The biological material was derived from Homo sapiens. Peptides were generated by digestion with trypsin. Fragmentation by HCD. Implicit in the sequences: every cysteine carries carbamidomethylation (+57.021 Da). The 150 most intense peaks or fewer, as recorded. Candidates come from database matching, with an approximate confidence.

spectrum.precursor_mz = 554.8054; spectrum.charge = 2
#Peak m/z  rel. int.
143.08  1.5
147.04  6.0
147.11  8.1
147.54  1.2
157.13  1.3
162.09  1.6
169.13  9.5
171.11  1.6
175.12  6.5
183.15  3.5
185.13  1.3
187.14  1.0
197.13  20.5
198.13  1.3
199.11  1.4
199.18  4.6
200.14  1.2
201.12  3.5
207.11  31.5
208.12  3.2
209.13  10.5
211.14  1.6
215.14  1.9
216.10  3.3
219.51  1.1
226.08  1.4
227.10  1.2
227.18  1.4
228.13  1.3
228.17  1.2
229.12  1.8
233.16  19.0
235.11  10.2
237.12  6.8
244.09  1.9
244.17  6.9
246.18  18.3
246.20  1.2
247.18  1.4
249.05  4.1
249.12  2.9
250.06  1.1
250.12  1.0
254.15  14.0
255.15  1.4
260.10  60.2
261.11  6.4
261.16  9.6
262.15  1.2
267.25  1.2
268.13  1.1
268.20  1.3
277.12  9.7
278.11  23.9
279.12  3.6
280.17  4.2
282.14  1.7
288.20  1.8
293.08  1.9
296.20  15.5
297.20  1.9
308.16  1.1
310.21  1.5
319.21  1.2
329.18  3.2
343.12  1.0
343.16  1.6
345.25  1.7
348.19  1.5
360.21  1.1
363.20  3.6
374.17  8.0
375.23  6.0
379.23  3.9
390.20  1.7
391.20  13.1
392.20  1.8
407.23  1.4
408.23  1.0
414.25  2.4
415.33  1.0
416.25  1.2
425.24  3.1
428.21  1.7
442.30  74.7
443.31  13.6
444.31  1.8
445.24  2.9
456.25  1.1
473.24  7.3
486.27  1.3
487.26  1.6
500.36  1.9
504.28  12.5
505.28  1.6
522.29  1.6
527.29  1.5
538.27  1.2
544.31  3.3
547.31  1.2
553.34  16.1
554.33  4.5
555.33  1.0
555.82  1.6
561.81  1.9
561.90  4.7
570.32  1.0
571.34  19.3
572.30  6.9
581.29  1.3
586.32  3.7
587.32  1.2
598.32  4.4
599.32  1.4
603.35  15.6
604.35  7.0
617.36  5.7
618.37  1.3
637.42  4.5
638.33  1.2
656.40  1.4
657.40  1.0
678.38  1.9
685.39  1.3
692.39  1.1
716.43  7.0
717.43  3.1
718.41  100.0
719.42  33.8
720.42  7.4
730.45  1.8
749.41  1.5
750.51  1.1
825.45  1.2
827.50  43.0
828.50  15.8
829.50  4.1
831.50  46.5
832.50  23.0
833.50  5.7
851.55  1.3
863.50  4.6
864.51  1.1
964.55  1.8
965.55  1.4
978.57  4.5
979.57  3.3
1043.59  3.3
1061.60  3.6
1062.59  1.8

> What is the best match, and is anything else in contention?
[+43.0058]-SFLFEPVVK, 99%

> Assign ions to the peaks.
  147.11 y1
  246.18 y2
  345.25 y3
  442.30 y4
  571.34 y5
  718.41 y6
  831.50 y7
  416.25 y7²⁺
  978.57 y8
  278.11 b2
  391.20 b3
  228.17 y2-H2O
  260.10 b2-H2O
  250.12 a2
  363.20 a3
  169.13 internal-PV-CO
  197.13 internal-PV
  199.11 internal-EP-CO
  227.10 internal-EP
  233.16 internal-FL-CO
  249.12 internal-FE-CO
  261.16 internal-FL
  277.12 internal-FE
  296.20 internal-PVV
  374.17 internal-FEP
  390.20 internal-LFE
  425.24 internal-EPVV
  473.24 internal-FEPV
  487.26 internal-LFEP
  198.13 internal-PV M+1
  247.18 y2 M+1
  261.11 b2-H2O M+1
  279.12 b2 M+1
  297.20 internal-PVV M+1
  392.20 b3 M+1
  443.31 y4 M+1
  444.31 y4 M+2
  719.42 y6 M+1
  720.42 y6 M+2
  832.50 y7 M+1
  833.50 y7 M+2
  979.57 y8 M+1